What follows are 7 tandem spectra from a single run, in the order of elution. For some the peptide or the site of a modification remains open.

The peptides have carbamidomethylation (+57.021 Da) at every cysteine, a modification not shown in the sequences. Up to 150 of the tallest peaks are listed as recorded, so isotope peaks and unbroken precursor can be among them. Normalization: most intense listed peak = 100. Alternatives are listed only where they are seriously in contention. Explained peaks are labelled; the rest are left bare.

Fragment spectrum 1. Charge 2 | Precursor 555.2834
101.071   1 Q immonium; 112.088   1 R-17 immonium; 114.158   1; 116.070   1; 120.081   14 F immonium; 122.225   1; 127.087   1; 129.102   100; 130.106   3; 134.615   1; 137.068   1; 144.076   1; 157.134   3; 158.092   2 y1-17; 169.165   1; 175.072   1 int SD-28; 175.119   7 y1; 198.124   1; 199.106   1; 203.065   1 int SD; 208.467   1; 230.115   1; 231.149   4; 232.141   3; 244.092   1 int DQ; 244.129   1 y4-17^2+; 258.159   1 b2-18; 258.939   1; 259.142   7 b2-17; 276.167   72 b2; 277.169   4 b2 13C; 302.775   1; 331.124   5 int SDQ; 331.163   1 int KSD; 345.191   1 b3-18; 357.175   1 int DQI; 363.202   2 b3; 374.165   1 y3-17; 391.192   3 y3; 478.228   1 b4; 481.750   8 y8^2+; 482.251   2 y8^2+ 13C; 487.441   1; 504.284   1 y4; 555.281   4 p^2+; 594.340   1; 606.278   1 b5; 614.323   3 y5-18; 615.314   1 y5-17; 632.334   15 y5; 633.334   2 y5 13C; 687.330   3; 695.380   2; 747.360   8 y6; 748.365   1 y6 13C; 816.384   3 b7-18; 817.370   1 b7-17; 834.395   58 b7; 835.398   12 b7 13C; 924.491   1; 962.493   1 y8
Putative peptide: FKSDQIDTR
Conf.: almost certain
Calculated mass: 1108.5513 Da
Cleavages seen: 8 of 8
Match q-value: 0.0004
From protein: Cubilin (CUBN, O60494)
Observed mass: 1108.552 Da
Order taken from the database: none

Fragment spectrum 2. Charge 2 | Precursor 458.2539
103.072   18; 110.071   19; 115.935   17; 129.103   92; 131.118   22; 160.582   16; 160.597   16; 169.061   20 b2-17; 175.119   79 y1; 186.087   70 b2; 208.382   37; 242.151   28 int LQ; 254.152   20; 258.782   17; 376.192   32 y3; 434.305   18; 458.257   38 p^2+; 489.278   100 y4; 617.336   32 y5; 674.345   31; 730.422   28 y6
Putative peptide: ANLQLSNR
Conf.: almost certain
Calculated mass: 914.4934 Da
Cleavages seen: 5 of 7
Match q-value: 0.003
From protein: Cingulin-like protein 1 (CGNL1, Q0VF96)
Observed mass: 914.493 Da
Order taken from the database: A1-N2, S6-N7

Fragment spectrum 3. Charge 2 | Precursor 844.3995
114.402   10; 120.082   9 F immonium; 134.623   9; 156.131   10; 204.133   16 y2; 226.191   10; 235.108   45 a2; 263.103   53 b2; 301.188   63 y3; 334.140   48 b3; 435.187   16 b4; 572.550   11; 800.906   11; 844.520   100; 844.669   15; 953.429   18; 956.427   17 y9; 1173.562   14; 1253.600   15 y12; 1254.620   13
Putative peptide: DFATPSLHTSDQSPGK
Conf.: highly likely
Calculated mass: 1686.7849 Da
Cleavages seen: 6 of 15
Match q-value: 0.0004
From protein: E3 ubiquitin-protein ligase RNF213 (RNF213, Q63HN8)
Observed mass: 1686.784 Da
Order taken from the database: D1-F2, P5-L7, H8-S13, G15-K16

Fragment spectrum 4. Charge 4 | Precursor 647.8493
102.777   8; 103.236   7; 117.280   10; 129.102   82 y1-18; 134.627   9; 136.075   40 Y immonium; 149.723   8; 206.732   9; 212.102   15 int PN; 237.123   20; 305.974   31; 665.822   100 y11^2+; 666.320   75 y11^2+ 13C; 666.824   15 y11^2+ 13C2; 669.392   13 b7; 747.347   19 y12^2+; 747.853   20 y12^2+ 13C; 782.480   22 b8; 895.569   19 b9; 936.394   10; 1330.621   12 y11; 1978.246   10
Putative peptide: VKEALAGLLVTYPNSQEAENWKK
Conf.: about even
Observed mass: 2587.368 Da

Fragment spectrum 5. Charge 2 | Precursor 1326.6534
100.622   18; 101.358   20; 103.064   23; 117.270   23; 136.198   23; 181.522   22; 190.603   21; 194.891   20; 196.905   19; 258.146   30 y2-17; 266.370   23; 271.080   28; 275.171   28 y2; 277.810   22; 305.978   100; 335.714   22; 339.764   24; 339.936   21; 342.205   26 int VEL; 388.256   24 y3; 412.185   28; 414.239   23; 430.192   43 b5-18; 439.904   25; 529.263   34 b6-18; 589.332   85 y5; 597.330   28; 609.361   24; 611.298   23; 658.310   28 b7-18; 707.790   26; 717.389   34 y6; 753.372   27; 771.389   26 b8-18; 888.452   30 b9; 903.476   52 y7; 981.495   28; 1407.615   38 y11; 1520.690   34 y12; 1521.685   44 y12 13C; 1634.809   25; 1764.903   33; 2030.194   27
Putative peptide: SSSSVVELVMLLCSQEWQNSIQK
Conf.: highly likely
Calculated mass: 2651.2935 Da
Cleavages seen: 8 of 22
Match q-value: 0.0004
From protein: Lipopolysaccharide-responsive and beige-like anchor protein (LRBA, P50851)
Observed mass: 2651.292 Da
Order taken from the database: S1-V9, M10-L11, C13-E16, N19-S20, Q22-K23

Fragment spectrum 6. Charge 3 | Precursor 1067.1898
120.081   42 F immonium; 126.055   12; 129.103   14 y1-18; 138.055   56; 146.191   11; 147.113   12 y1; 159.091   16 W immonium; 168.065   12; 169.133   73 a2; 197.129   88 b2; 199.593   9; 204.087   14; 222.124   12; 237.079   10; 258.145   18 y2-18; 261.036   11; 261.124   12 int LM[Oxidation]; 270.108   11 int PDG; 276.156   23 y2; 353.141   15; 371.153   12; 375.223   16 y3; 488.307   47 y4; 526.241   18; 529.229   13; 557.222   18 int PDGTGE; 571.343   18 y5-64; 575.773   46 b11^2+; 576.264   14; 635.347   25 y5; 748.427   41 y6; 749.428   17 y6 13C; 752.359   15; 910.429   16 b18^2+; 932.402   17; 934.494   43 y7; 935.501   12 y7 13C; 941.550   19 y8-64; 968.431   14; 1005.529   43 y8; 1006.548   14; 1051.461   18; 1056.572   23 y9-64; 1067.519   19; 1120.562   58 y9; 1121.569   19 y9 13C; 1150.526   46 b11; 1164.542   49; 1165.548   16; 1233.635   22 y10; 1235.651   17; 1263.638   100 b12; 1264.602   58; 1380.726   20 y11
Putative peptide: VPVSEGLEHSDLPDGTGEFLDAWLM[Oxidation]LVEK
Conf.: almost certain
Calculated mass: 3198.5431 Da
Cleavages seen: 14 of 28
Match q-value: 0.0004
From protein: E3 ubiquitin-protein ligase HUWE1 (HUWE1, Q7Z6Z7)
Observed mass: 3198.548 Da
Order taken from the database: V1-P2, V3-D11, P13-E18

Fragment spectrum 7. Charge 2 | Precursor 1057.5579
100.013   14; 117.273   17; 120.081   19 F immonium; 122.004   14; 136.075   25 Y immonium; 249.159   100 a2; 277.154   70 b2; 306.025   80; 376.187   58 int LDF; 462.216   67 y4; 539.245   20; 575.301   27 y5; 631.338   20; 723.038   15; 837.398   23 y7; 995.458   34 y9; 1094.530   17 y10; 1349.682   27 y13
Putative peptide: YILDFIAALVSAFDIGEEK
Conf.: highly likely
Calculated mass: 2113.0983 Da
Cleavages seen: 7 of 18
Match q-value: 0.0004
From protein: Collagen alpha-1(XII) chain (COL12A1, Q99715)
Observed mass: 2113.101 Da
Order taken from the database: Y1-I2, L3-I6, A7-L9, S11-A12, F13-D14, G16-K19

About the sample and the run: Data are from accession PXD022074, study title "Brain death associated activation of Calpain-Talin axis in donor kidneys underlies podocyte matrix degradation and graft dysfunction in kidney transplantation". Sample source (organism): Homo sapiens. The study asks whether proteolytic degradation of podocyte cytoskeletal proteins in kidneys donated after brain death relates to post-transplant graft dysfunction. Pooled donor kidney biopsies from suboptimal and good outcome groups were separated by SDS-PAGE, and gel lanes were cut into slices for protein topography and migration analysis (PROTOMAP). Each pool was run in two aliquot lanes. Sample details: run type: fraction series; material: kidney cortex biopsy, pooled; fraction: gel slice 01. The proteins were cleaved with trypsin. Recorded on Q Exactive HF.